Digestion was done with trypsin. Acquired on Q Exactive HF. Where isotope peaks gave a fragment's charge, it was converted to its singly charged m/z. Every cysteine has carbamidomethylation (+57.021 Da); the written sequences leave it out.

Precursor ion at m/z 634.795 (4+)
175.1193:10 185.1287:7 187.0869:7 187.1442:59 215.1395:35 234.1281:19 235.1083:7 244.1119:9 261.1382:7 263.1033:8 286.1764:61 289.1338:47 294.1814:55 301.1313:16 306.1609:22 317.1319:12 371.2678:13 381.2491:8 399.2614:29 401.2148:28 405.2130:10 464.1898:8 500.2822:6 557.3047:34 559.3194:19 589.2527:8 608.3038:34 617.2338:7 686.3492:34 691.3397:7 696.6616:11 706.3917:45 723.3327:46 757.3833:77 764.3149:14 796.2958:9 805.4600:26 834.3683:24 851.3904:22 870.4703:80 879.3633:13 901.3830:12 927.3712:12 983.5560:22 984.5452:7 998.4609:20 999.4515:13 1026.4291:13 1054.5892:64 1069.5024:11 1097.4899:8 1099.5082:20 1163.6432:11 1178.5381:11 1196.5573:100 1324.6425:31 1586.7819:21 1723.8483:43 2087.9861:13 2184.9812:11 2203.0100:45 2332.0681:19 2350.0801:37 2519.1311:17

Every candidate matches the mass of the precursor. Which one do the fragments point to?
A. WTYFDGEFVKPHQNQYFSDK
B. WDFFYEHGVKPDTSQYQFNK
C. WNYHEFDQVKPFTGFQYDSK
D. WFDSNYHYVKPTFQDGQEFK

Selected: D, WFDSNYHYVKPTFQDGQEFK.

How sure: 99%
Peak annotations:
294.1814: y2
306.1609: a2
405.2130: y3-H2O
464.1898: internal-YHY
608.3038: y5
696.6616: y17+++
723.3327: y6
796.2958: b6-NH3
834.3683: y7-NH3
851.3904: y7
998.4609: y8
1099.5082: y9
1178.5381: y10-H2O
1196.5573: y10
1324.6425: y11
1586.7819: y13
1723.8483: y14
2087.9861: y17
2184.9812: y18-H2O
2203.0100: y18
2332.0681: y19-H2O
2350.0801: y19